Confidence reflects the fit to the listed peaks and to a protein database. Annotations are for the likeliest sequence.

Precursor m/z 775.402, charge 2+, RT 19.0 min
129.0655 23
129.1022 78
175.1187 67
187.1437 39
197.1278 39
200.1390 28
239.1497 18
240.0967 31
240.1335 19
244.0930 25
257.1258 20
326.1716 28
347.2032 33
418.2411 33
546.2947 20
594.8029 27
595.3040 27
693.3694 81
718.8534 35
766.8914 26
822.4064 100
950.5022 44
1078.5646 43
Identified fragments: 175.1187 (y1) | 347.2032 (y3) | 418.2411 (y4) | 546.2947 (y5) | 693.3694 (y6) | 822.4064 (y7) | 950.5022 (y8) | 1078.5646 (y9) | 718.8534 (y12^2+) | 594.8029 (y10-H2O^2+) | 595.3040 (y10-NH3^2+) | 197.1278 (b2-H2O) | 326.1716 (b3-H2O) | 187.1437 (a2) | 766.8914 (precursor-NH3^2+) | 257.1258 (internal QQ)
Proposed peptide: LTEQQKEFQATAR (0.99)
Calculated mass: 1548.7896 Da
Protein: Medium-chain specific acyl-CoA dehydrogenase, mitochondrial (Acadm, P45952)
Species: Mus musculus
Cleavage: one end was not made by the enzyme

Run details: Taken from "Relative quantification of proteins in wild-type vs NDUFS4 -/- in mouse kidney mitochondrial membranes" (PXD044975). The origin of the sample is Mus musculus. Sample conditions: material: kidney mitochondrial membranes; genotype: wild type; health: healthy; time: age 4-5 weeks. Digestion enzyme: trypsin. Fragmentation was carried out by HCD, with Q Exactive HF as the instrument.